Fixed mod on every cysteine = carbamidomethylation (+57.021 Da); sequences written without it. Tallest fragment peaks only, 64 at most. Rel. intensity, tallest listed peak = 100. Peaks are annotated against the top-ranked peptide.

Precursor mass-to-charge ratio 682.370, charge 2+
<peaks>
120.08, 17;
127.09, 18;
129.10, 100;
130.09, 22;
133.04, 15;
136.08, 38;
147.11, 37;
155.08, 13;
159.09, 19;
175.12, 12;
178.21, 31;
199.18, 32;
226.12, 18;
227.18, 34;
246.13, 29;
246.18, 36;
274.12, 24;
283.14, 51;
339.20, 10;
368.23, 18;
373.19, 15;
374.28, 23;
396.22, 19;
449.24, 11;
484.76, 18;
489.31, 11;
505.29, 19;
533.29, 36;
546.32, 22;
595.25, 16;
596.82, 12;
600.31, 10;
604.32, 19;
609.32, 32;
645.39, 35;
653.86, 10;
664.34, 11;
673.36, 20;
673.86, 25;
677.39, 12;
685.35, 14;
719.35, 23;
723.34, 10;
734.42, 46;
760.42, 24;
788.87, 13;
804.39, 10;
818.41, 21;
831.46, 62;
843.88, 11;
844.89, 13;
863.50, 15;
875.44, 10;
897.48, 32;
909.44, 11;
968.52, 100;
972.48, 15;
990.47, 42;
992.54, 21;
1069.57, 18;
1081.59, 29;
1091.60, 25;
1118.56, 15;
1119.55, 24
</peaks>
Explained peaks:
- 147.11: y1 +K
- 246.18: y2 +V
- 374.28: y3 +K
- 489.31: y4 +D
- 546.32: y5 +G
- 645.39: y6 +V
- 760.42: y7 +D
- 831.46: y8 +A
- 968.52: y9 +H
- 484.76: y9^2
- 1081.59: y10 +L
- 653.86: y12^2 +PQ
- 155.08: b2 +GP
- 283.14: b3 +Q
- 396.22: b4 +L
- 533.29: b5 +H
- 604.32: b6 +A
- 719.35: b7 +D
- 818.41: b8 +V
- 875.44: b9 +G
- 990.47: b10 +D
- 1118.56: b11 +K
- 609.32: b12^2 +V
- 129.10: y1-H2O
- 130.09: y1-NH3
- 596.82: y11-NH3^2
- 600.31: b12-H2O^2
- 127.09: a2
- 368.23: a4
- 505.29: a5
- 673.36: precursor-H2O^2
- 673.86: precursor-NH3^2
- 226.12: internal PQ
- 339.20: internal PQL
Call: GPQLHADVGDKVK
Reliability: very high
Modifications: none
Molecular formula: C59H98N18O19
Intensity explained: 62%
Bond coverage: 12 of 12
Cleavage: one end was not made by the enzyme
Order not shown by the fragments: none

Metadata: Sampled organism(s): Macaca mulatta. Sample details: material: depleted plasma; health: cortical injury of primary motor cortex; time: 14 days after injury (before second infusion). The digesting enzyme was trypsin. Mass spectrometer: Orbitrap Fusion Lumos. Fragmentation method: HCD.